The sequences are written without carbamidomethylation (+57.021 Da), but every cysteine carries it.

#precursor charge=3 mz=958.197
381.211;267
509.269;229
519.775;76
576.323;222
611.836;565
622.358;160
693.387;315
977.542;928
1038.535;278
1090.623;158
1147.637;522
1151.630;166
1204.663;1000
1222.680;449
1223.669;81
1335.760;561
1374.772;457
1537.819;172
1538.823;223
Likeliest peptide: ISNVRPGQWIAIYGLGGLGNLALQYAK
Conf.: very high
Formula: C133H210N36O35
Cleavages seen: 13 of 26
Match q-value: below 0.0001
Stretches of unproven order: I1-W9, G14-L15, G19-L21, Y25-K27
Peak identities: y(3) 381.211, y(4) 509.269, b(9)++ 519.775, b(10)++ 576.323, b(11)++ 611.836, y(5) 622.358, y(6) 693.387, y(9) 977.542, b(9) 1038.535, y(10) 1090.623, y(11) 1147.637, b(10) 1151.630, y(12) 1204.663, b(11) 1222.680, b(12) 1335.760, y(14) 1374.772, y(15) 1537.819, b(14)-NH3 1538.823

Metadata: The sample under study is from Pseudomonas putida KT2440. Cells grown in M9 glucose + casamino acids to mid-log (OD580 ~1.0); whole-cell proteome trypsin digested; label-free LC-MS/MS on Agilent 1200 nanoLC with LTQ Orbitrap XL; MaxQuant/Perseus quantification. Experimental condition: strain: PaW85 (KT2440 isogenic); material: whole cells; genotype: rluA deletion; medium: M9 glucose + casamino acids; time: mid-log phase. Enzyme used for proteolysis: trypsin. MS instrument: LTQ Orbitrap XL.